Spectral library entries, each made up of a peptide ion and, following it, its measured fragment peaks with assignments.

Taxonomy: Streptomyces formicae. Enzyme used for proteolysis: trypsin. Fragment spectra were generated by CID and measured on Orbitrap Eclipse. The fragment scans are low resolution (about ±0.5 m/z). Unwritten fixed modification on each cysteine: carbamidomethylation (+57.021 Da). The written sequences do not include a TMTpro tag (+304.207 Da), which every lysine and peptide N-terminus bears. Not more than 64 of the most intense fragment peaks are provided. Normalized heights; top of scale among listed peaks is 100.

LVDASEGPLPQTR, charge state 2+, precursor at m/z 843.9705
305.22	5	?
390.34	7	a1
418.32	29	b1
451.35	4	?
484.23	6	?
501.34	19	y4
517.39	16	b2
632.43	68	b3
633.34	7	b3 13C
703.46	12	b4
711.48	6	y6
751.40	5	y7-NH3
752.03	5	?
768.48	70	y7
769.49	12	y7 13C
770.85	4	?
790.45	12	b5
791.40	8	b5 13C
791.81	4	?
802.02	3	?
807.98	4	?
808.68	17	?
809.13	18	?
812.94	7	?
817.50	7	?
817.92	3	?
820.12	3	?
821.99	4	?
823.02	6	?
826.07	15	?
826.75	4	?
828.92	6	?
831.97	4	?
834.98	15	precursor-H2O++
835.58	4	?
891.56	4	a6
897.47	9	y8
901.57	9	b6-H2O
919.55	50	b6
920.54	5	b6 13C
976.58	11	b7
984.55	14	y9
1055.58	100	y10
1056.60	19	y10 13C
1123.46	6	?
1158.73	5	a9
1170.62	35	y11
1171.51	6	y11 13C
1186.65	41	b9
1187.69	6	b9 13C
1269.70	49	y12
1270.66	9	y12 13C
1382.73	5	?
1457.80	12	?
1512.85	9	b12
1513.85	3	b12 13C
1525.75	5	?
1526.80	41	?
1527.83	11	?
1528.79	11	?
1529.85	54	?
1530.83	43	?
1531.83	30	?
1532.83	21	?
Posterior probability: 0.99